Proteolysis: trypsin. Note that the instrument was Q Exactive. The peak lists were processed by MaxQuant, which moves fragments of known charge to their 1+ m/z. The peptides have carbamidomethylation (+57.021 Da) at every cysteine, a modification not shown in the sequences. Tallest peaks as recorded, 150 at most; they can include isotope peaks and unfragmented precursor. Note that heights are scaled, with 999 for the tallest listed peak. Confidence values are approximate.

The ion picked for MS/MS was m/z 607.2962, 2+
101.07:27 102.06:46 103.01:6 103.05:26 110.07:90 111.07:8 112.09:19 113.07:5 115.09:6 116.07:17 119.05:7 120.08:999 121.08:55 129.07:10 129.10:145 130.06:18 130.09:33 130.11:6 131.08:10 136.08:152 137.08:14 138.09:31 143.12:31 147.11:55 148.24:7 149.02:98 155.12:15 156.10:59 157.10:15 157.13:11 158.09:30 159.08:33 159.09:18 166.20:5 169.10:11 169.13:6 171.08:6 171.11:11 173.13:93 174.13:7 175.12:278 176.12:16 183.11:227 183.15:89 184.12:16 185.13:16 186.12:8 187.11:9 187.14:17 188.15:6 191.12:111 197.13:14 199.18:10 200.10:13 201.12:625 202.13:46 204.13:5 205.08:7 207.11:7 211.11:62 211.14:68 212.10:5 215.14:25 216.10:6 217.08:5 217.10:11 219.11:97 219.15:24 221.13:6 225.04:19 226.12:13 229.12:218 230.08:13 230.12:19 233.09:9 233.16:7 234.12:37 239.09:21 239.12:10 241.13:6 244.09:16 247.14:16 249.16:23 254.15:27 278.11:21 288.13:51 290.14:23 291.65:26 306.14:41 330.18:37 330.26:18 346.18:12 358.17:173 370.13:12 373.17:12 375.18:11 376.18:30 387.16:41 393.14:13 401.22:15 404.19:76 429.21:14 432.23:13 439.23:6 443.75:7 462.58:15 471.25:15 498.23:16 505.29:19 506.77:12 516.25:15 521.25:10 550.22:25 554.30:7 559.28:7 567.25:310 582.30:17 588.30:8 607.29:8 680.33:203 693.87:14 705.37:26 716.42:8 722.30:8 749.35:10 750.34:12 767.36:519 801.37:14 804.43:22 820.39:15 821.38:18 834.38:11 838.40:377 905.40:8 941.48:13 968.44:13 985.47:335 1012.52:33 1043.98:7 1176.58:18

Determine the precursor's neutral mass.
1212.578 Da, which is the difference m/z − 1.00728 multiplied by 2.

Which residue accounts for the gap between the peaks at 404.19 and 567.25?
They sit 163.06 apart, and that matches tyrosine (Y) (residue mass 163.06).

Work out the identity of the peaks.
175.12,y1
290.14,y2
404.19,y3
567.25,y4
680.33,y5
767.36,y6
838.40,y7
985.47,y8
229.12,b2
376.18,b3
158.09,y1-NH3
387.16,y3-NH3
550.22,y4-NH3
749.35,y6-H2O
750.34,y6-NH3
375.18,y6-H2O++
820.39,y7-H2O
821.38,y7-NH3
968.44,y8-NH3
211.11,b2-H2O
358.17,b3-H2O
429.21,b4-H2O
516.25,b5-H2O
102.06,a1
201.12,a2
607.29,p++
131.08,internal AS-CO
159.08,internal AS
191.12,internal FA-CO
219.11,internal FA
219.15,internal VF-CO
230.08,internal ND
247.14,internal VF
278.11,internal YN
288.13,internal FAS-H2O
306.14,internal FAS
393.14,internal YND
112.09,imm(R-NH3)
120.08,imm(F)
136.08,imm(Y)
121.08,imm(F) 13C
137.08,imm(Y) 13C
176.12,y1 13C
202.13,a2 13C
230.12,b2 13C

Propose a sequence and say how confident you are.
EVFASLYNDR
Reliability: high, 99%
Could also be: -